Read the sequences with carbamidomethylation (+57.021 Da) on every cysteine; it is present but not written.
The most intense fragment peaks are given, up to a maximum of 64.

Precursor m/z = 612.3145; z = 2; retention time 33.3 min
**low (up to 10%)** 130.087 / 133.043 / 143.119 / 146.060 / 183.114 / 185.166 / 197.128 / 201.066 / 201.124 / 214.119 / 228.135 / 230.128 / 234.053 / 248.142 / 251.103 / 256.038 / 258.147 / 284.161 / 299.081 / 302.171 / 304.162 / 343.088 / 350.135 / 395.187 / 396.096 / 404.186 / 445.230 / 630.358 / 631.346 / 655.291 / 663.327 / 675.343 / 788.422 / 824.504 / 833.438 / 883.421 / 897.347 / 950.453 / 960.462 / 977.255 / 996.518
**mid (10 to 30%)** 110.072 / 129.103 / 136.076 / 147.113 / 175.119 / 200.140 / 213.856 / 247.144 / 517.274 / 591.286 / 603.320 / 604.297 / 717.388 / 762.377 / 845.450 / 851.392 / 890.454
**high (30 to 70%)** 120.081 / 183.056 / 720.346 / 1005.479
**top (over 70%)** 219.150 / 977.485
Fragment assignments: y1 +R 175.12, y5 663.33, y6 +G 720.35, y7 +L 833.44, y8 +G 890.45, y9 +S 977.49, b2 +FV 247.14, y9-NH3 960.46, a2 219.15, internal-GLG 228.14, internal-SGL 258.15, Imm-F 120.08, Imm-C(cam) 133.04
Possible peptides:
1. FVSGLGCNTIR, high, 99%
Modified residues: only the fixed ones
Calculated mass: 1222.6128 Da
Matched intensity: 39%
Bond coverage: 6 of 10
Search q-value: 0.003
Protein match: Elastase 3 like isoform X1 (ela3l, A0A8M9QDY3)
Position in protein: 237-247
Neutral mass: 1222.614 Da
Residues the ladder does not order: F1-V2, C7-I10

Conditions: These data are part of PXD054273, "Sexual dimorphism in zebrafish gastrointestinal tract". The sample derives from Danio rerio. Conditions of this sample: material: gastrointestinal tract. Proteolytic enzyme: trypsin. The instrument was Q Exactive HF, and the fragmentation method was HCD.